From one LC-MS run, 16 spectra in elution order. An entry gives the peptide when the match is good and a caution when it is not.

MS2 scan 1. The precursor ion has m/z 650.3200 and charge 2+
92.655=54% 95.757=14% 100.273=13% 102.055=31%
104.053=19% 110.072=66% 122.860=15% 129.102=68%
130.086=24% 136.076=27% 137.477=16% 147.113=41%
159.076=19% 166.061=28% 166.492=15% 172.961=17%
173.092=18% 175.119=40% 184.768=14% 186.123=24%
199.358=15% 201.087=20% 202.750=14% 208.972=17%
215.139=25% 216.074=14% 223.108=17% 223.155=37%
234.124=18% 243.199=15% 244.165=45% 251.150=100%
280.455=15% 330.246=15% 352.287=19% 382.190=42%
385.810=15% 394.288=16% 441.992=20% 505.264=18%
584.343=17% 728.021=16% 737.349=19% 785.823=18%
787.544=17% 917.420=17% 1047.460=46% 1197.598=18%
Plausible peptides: none found
Neutral mass: 1298.625 Da

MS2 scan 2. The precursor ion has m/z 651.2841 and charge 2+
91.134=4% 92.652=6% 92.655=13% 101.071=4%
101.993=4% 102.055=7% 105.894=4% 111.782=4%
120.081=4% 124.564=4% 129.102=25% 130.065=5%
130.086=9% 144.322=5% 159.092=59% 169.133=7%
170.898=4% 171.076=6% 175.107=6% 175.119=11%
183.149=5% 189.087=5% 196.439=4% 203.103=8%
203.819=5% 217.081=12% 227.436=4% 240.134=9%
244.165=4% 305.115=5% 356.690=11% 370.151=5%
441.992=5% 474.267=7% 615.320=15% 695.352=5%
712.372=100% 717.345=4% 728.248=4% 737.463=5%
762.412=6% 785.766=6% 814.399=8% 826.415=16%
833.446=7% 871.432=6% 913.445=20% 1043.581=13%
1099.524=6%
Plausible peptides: none found
Neutral mass: 1300.554 Da

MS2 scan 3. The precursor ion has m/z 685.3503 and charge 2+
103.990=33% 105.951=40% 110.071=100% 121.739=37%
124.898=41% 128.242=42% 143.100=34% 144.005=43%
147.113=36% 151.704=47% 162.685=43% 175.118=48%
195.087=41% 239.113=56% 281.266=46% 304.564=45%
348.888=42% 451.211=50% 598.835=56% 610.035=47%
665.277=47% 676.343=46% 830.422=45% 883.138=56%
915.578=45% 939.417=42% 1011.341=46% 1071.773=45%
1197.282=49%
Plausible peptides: unidentified
Neutral mass: 1368.686 Da

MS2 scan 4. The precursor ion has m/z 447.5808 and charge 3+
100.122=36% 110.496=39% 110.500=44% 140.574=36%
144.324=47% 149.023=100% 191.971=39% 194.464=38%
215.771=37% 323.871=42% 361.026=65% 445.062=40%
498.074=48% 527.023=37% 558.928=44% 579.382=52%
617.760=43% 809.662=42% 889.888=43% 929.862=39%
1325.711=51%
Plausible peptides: unassigned
Neutral mass: 1339.721 Da

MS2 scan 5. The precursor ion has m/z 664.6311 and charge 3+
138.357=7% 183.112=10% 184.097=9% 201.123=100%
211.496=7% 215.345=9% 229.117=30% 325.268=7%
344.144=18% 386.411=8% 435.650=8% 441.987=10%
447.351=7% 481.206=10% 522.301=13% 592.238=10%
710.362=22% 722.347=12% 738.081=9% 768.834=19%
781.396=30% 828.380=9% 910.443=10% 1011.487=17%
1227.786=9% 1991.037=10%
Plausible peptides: none found
Neutral mass: 1990.871 Da

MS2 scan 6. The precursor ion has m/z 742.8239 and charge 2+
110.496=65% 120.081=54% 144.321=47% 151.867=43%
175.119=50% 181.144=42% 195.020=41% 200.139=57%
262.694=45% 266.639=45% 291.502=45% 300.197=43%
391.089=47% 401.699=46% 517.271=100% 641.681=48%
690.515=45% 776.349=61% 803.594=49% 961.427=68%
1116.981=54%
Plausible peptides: unassigned
Neutral mass: 1483.633 Da

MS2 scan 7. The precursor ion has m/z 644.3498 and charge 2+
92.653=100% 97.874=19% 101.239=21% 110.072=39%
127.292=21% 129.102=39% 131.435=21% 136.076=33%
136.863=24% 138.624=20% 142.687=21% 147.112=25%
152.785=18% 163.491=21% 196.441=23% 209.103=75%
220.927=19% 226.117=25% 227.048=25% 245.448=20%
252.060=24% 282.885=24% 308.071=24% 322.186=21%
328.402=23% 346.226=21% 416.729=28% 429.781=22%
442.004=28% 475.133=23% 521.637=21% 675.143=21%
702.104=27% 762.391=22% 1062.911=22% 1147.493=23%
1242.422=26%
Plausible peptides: no peptide assigned
Neutral mass: 1286.685 Da

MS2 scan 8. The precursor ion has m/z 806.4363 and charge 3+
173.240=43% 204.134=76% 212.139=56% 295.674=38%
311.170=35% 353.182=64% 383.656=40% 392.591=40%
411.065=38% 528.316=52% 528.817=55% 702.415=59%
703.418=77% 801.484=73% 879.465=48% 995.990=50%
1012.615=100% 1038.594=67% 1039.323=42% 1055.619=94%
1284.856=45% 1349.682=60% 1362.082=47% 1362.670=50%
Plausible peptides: unassigned
Neutral mass: 2416.287 Da

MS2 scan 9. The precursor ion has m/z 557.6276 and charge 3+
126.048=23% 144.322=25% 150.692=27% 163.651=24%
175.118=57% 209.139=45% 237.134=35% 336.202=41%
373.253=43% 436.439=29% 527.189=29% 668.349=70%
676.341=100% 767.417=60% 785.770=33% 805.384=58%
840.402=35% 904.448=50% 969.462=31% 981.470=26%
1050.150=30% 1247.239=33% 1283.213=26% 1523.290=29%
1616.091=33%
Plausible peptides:
1. LHKPYQLDLDAAMR: low, 60%
Neutral mass: 1669.861 Da
Fragment assignments:
676.341: y6
767.417: b6
175.118: y1
904.448: y8

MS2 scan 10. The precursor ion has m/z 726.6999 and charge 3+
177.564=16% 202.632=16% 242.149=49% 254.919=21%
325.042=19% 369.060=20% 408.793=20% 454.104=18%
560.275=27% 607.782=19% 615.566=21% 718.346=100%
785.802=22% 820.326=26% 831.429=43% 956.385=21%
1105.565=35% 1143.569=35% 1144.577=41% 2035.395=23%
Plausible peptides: not identified
Neutral mass: 2177.078 Da

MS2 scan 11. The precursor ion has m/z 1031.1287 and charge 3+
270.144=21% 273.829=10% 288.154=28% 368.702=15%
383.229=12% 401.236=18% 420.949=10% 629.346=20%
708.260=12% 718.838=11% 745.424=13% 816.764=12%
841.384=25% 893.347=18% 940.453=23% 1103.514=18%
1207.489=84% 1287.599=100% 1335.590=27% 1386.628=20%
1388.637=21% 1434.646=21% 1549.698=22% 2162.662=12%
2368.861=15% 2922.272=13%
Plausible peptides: unknown
Neutral mass: 3090.364 Da

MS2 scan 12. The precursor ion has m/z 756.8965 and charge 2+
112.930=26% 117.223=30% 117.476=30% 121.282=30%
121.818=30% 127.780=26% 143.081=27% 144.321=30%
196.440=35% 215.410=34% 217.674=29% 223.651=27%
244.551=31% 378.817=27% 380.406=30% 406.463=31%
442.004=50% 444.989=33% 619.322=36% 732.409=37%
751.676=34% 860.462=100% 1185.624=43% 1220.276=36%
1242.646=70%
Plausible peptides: unassigned
Neutral mass: 1511.778 Da

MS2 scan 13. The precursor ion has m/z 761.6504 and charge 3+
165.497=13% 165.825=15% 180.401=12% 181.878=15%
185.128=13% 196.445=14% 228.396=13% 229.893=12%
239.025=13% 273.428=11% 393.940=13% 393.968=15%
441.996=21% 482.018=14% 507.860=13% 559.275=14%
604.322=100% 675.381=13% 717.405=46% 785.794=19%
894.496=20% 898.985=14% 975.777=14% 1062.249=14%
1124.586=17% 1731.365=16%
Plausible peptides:
1. LADLYGTKDC(cam)SIHDGDDGEDS: very low, 30%
Neutral mass: 2281.929 Da
Fragment assignments:
185.128: b2

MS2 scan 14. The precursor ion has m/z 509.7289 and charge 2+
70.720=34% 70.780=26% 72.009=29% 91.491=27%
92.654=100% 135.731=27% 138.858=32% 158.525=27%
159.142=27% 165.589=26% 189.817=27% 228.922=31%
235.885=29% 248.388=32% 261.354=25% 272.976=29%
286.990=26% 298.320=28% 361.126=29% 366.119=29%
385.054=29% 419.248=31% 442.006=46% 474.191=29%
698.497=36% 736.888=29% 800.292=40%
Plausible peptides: no peptide assigned
Neutral mass: 1017.443 Da

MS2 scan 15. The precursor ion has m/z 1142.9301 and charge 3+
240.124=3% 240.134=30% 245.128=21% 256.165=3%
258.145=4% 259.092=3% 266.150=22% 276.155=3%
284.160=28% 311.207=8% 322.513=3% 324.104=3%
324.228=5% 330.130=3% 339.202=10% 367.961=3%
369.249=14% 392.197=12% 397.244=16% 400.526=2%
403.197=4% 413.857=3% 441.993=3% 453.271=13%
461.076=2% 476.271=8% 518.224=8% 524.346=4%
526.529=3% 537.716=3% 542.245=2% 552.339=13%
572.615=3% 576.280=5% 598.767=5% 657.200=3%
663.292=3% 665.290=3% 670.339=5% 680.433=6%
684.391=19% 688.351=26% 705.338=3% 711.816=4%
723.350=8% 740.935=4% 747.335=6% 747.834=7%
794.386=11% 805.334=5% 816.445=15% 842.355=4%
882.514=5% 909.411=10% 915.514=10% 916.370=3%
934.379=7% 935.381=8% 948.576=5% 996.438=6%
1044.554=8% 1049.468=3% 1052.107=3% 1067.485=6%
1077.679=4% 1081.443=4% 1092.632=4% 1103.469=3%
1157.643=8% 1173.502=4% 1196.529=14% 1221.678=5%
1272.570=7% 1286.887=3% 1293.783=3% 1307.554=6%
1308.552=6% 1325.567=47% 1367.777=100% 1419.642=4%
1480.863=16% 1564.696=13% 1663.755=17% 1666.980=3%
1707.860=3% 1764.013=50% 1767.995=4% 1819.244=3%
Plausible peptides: no peptide assigned
Neutral mass: 3425.768 Da

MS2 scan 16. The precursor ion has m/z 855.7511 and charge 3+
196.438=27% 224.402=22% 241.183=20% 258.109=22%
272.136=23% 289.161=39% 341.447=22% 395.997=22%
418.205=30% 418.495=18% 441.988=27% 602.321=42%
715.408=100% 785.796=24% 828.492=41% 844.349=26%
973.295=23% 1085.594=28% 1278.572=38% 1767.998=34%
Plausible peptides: no confident match
Neutral mass: 2564.231 Da

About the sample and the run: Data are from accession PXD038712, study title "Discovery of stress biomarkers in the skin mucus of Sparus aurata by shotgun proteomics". Sampled organism(s): Sparus aurata. Protein cleavage by trypsin. Source instrument: Q Exactive.